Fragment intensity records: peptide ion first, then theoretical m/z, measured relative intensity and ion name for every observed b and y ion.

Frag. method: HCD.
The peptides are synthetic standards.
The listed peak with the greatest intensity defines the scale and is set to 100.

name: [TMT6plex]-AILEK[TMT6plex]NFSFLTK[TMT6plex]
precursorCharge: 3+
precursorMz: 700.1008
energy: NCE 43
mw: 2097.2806
mass/charge  rel. int. %  Annotation
--------------------------------------
301.2073     100          b1
376.2757     65           y1
414.2914     65           b2
477.3234     49           y2
507.3416     14           b5++
527.3754     32           b3
564.3631     31           b6++
590.4075     29           y3
637.8973     19           b7++
656.4180     32           b4
681.4133     27           b8++
721.9422     8            y8++
737.4759     19           y4
754.9475     13           b9++
786.4635     5            y9++
811.4895     8            b10++
824.5079     22           y5
843.0056     10           y10++
899.5476     4            y11++
971.5764     37           y6
1013.6760    2            b5
1085.6193    8            y7

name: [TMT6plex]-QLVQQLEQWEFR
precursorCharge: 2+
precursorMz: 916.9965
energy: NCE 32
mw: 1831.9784
mass/charge  rel. int. %  Annotation
--------------------------------------
175.1190     33           y1
322.1874     67           y2
358.2288     100          b1
451.2299     11           y3
471.3128     89           b2
570.3813     73           b3
637.3093     14           y4
698.4398     42           b4
765.3679     41           y5
826.4984     40           b5
894.4105     21           y6
939.5825     27           b6
1007.4945    22           y7
1068.6251    43           b7
1135.5531    27           y8
1196.6836    37           b8
1263.6117    57           y9
1362.6801    53           y10
1382.7629    10           b9
1475.7642    53           y11
1511.8055    22           b10
1658.8740    12           b11

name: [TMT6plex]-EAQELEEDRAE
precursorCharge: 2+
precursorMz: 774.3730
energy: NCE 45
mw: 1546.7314
mass/charge  rel. int. %  Annotation
--------------------------------------
148.0604     20           y1
219.0975     14           y2
359.2128     84           b1
375.1987     83           y3
430.2499     53           b2
490.2256     35           y4
558.3085     70           b3
619.2682     17           y5
665.3278     1            b9++
687.3511     100          b4
748.3108     5            y6
800.4351     23           b5
861.3948     13           y7
929.4777     12           b6
990.4374     5            y8
1058.5204    3            b7
1118.4960    2            y9
1173.5472    5            b8
1189.5331    8            y10

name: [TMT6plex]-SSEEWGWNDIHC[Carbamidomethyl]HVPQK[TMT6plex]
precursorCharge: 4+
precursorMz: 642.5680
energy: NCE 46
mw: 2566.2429
mass/charge  rel. int. %  Annotation
--------------------------------------
301.1972     14           y3++
317.2022     18           b1
376.2757     62           y1
404.2343     19           b2
504.3343     36           y2
533.2769     52           b3
601.3871     100          y3
662.3195     59           b4
700.4555     8            y4
837.5144     2            y5
848.3987     12           b5
905.4202     18           b6
997.5450     1            y6
1091.4995    1            b7
1320.5695    6            b9
1433.6534    1            b10

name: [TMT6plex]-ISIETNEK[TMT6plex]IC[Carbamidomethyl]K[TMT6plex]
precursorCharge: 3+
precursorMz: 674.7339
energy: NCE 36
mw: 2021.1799
mass/charge  rel. int. %  Annotation
--------------------------------------
343.2543     58           b1
376.2757     26           y1
430.2863     36           b2
503.8278     41           y4++
536.3064     52           y2
543.3704     17           b3
568.3491     13           y5++
625.3705     14           y6++
649.3904     34           y3
672.4130     32           b4
675.8944     37           y7++
687.4056     37           b8++
740.4157     26           y8++
743.9477     19           b9++
773.4606     11           b5
796.9578     18           y9++
823.9630     10           b10++
840.4738     100          y10++
887.5035     13           b6
1006.6483    7            y4
1016.5461    20           b7
1135.6909    4            y5
1249.7339    4            y6
1350.7815    6            y7
1373.8041    1            b8
1479.8241    4            y8
1486.8881    2            b9
1679.9402    2            y10

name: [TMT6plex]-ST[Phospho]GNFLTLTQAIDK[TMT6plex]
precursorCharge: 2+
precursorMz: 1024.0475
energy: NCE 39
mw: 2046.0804
mass/charge  rel. int. %  Annotation
--------------------------------------
317.2022     13           b1
376.2757     100          y1
491.3027     21           y2
498.2162     4            b2
604.3867     10           y3
669.2806     4            b4
675.4238     13           y4
803.4824     10           y5
904.5301     13           y6
1017.6142    8            y7
1118.6619    10           y8
1231.7460    3            y9
1378.8143    4            y10
1549.8788    4            y12

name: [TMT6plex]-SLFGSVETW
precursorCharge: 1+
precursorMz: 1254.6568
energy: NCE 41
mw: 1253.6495
mass/charge  rel. int. %  Annotation
--------------------------------------
205.0972     6            y1
306.1448     2            y2
317.2022     100          b1
430.2863     56           b2
577.3547     33           b3
634.3762     42           b4
721.4082     35           b5
820.4766     5            b6
949.5192     5            b7

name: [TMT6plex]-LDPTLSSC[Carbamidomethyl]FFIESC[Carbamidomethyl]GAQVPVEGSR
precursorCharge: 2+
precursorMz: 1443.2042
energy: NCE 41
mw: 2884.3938
mass/charge  rel. int. %  Annotation
--------------------------------------
175.1190     7            y1
319.1725     18           y3
343.2543     23           b1
448.2150     2            y4
458.2812     100          b2
547.2834     2            y5
555.3340     5            b3
644.3362     27           y6
656.3817     14           b4
743.4046     5            y7
769.4657     10           b5
856.4977     7            b6
871.4632     3            y8
942.5003     4            y9
943.5298     3            b7
999.5218     6            y10
1159.5525    5            y11
1246.5845    13           y12
1250.6288    6            b9
1375.6271    7            y13
1397.6973    5            b10
1488.7111    4            y14
1635.7795    2            y15
1782.8479    2            y16

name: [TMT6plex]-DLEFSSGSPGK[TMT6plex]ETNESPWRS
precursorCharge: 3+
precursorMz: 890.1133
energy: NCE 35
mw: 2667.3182
mass/charge  rel. int. %  Annotation
--------------------------------------
345.1971     100          b1
458.2812     44           b2
545.2831     33           y4
587.3238     89           b3
632.3151     67           y5
734.3922     33           b4
782.4246     22           b11++
808.9152     67           y12++
821.4243     33           b5
846.9459     22           b12++
852.4312     11           y13++
880.9419     22           y14++
897.4697     11           b13++
908.4563     11           b6
924.4579     11           y15++
954.4912     22           b14++
965.4777     22           b7
967.9739     22           y16++
976.4483     33           y8
1019.0125    56           b15++
1041.5082    33           y17++
1052.5098    33           b8
1062.5284    33           b16++
1105.4908    11           y9
1106.0294    22           y18++
1162.5714    22           y19++

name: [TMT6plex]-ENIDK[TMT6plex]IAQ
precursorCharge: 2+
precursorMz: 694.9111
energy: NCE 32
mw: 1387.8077
mass/charge  rel. int. %  Annotation
--------------------------------------
147.0764     3            y1
359.2128     26           b1
473.2557     19           b2
515.8083     3            y7++
529.8160     55           b5++
586.3580     93           b6++
621.8765     100          b7++
688.4555     76           y4
701.3668     98           b4
803.4824     18           y5
916.5665     11           y6
1030.6094    27           y7
1058.6246    3            b5

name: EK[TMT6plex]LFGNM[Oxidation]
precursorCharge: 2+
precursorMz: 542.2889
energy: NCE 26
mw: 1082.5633
mass/charge  rel. int. %  Annotation
--------------------------------------
166.0532     100          y1
280.0962     45           y2
337.1176     46           y3
459.7660     9            b6++
484.1860     33           y4
487.3078     55           b2
597.2701     13           y5
600.3918     51           b3
747.4603     61           b4
804.4817     29           b5
918.5247     28           b6

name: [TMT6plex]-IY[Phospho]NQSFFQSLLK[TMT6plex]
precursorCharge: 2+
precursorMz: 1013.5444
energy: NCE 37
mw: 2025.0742
mass/charge  rel. int. %  Annotation
--------------------------------------
343.2543     51           b1
376.2757     100          y1
489.3598     50           y2
586.2839     22           b2
602.4438     23           y3
689.4759     36           y4
700.3268     22           b3
817.5345     22           y5
828.3854     29           b4
915.4175     10           b5
1062.4858    16           b6
1111.6713    13           y7
1198.7034    18           y8
1209.5543    15           b7
1337.6129    15           b8
1440.8048    7            y10
1650.8130    5            b11

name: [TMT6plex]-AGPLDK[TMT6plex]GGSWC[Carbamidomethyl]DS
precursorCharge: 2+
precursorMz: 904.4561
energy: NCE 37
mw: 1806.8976
mass/charge  rel. int. %  Annotation
--------------------------------------
301.2073     55           b1
358.2288     35           b2
381.1075     7            y3
455.2816     4            b3
520.8289     20           b6++
549.3396     13           b7++
568.3656     15           b4
577.8503     17           b8++
621.3663     21           b9++
683.3926     100          b5
714.4060     15           b10++
794.4213     15           b11++
851.9348     94           b12++
1125.5197    40           y8
1240.5465    7            y9
1450.6833    5            y11
1507.7048    9            y12